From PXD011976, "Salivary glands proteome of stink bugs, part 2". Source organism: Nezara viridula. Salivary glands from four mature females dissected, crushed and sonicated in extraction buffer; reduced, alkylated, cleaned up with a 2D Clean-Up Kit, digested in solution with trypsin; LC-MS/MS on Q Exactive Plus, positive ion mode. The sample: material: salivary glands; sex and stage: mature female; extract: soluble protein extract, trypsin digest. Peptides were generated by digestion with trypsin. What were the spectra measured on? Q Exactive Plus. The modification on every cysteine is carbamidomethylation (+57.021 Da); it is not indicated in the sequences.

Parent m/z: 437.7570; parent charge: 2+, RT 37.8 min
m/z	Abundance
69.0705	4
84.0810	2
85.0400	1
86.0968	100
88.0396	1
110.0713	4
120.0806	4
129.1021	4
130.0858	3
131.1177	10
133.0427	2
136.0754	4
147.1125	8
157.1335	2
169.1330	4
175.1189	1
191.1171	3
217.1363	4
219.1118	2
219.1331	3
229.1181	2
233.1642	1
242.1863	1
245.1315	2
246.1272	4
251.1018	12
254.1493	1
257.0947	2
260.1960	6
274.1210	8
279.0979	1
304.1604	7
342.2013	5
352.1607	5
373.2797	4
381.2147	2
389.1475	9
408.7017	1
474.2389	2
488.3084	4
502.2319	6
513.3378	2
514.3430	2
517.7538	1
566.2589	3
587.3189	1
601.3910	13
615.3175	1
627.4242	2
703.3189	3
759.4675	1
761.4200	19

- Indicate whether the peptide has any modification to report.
  No.

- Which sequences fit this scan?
  ICLDILK
Confidence in the match: 95%

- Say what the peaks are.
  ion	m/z
imm L/I	86.0968
y6	761.4200
y5	601.3910
int(CLD)	389.1475
b2	274.1210
y1	147.1125
b4	502.2319
y2	260.1960
int(LDI)	342.2013
y4	488.3084
y3	373.2797
a2	246.1272
y1-H2O	129.1021
y1-NH3	130.0858
a4	474.2389
imm K-NH3	84.0810
imm C(cam)	133.0427
y6 2+	381.2147
int(LD)	229.1181
a5	587.3189
y2-H2O	242.1863
imm D	88.0396
b5	615.3175

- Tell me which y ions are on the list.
  y1, y2, y3, y4, y5 and y6.

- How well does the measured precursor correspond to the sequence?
  Using the theoretical m/z of 437.7570, one obtains an error of +0.1 ppm.

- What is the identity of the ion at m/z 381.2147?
  At m/z 381.2147 the ion is y6 2+, which denotes the last 6 residues (CLDILK), charge 2+.

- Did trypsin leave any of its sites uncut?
  No missed sites.